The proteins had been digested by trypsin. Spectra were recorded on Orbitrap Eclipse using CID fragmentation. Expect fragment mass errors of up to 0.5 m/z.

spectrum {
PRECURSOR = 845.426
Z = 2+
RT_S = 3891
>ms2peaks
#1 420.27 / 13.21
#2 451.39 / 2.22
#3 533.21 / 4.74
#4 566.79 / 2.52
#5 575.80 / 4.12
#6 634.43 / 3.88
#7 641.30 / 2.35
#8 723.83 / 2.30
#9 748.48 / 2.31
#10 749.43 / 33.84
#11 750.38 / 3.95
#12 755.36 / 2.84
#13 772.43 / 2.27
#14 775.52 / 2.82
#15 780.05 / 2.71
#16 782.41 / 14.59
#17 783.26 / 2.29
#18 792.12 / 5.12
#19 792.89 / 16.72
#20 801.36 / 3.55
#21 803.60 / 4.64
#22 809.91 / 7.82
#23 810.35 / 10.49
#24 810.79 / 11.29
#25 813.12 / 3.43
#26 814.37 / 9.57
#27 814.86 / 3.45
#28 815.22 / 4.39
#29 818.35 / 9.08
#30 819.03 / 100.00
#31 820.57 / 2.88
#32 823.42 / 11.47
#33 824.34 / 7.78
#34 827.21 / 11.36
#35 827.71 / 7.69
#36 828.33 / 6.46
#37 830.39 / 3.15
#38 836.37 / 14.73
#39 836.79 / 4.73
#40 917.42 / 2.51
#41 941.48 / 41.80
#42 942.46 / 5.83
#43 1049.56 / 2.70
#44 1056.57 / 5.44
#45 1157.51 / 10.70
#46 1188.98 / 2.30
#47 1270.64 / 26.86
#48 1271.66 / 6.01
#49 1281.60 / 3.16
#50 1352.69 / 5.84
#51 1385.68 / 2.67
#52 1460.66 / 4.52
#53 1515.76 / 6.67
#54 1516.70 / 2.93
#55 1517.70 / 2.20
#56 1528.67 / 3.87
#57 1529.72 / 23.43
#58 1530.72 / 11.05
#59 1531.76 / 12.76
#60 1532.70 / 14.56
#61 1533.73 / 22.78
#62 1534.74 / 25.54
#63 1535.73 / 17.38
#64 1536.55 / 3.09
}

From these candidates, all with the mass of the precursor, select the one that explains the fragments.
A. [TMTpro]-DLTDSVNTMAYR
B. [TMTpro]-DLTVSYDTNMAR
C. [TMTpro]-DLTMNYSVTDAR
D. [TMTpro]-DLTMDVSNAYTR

(A)
Number of matched b and y ions: 15 for A, 8 for B, 7 for C and 8 for D.

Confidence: very high
Fragment ions: {"420.27": "b1", "533.21": "b2", "634.43": "b3", "641.30": "y5", "749.43": "b4", "750.38": "b4 M+1", "755.36": "y6", "818.35": "b5-H2O", "917.42": "b6-H2O", "941.48": "y8", "942.46": "y8 M+1", "1049.56": "b7", "1056.57": "y9", "1157.51": "y10", "1270.64": "y11", "1271.66": "y11 M+1", "1281.60": "b9", "1352.69": "b10", "1515.76": "b11", "1516.70": "b11 M+1"}